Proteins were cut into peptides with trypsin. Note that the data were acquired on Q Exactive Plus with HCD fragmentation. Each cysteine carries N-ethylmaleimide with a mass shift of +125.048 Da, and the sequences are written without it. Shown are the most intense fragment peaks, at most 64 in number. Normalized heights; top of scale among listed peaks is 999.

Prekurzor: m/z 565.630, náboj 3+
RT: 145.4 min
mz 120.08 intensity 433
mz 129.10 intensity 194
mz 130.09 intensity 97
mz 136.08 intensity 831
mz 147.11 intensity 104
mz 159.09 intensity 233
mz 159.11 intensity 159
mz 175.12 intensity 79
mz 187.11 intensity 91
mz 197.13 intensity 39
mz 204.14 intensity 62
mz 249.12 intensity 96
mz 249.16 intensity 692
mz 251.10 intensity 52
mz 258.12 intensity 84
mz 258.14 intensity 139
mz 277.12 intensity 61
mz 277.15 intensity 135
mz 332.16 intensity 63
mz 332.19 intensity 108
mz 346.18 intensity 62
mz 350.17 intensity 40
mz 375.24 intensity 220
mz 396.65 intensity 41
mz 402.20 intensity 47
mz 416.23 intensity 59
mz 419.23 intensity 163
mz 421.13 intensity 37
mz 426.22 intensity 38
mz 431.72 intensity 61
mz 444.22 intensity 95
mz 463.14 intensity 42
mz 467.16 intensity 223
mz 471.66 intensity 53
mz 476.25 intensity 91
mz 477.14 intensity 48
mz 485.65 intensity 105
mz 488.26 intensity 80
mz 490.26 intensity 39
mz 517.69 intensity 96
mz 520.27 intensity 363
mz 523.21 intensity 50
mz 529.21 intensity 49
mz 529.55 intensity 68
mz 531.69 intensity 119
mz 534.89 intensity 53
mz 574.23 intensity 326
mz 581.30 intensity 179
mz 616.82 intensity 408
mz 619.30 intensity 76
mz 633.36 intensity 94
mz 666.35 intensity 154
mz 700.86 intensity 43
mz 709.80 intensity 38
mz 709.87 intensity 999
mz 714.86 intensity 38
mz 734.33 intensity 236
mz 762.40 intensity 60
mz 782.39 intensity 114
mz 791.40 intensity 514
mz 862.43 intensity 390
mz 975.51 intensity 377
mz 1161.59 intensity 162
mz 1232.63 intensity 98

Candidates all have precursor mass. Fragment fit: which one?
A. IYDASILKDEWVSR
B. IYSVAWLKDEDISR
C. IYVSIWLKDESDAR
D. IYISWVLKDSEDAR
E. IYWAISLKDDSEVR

B = IYSVAWLKDEDISR.

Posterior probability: 99%
Interpreted peaks: 136.08 immonium Y; 159.09 immonium W; 159.11 SV-CO internal; 175.12 y1; 187.11 SV internal; 249.16 a2; 251.10 YS internal; 258.12 AW internal; 258.14 SVA internal; 277.15 b2; 332.16 YSV-H2O internal; 346.18 b3-H2O; 350.17 YSV internal; 375.24 y3; 431.72 y7++; 444.22 SVAW internal; 488.26 y8++; 490.26 y4; 581.30 y9++; 616.82 y10++; 619.30 y5; 666.35 y11++; 700.86 y12-H2O++; 709.87 y12++; 734.33 y6; 782.39 y13-H2O++; 791.40 y13++; 862.43 y7; 975.51 y8; 1161.59 y9; 1232.63 y10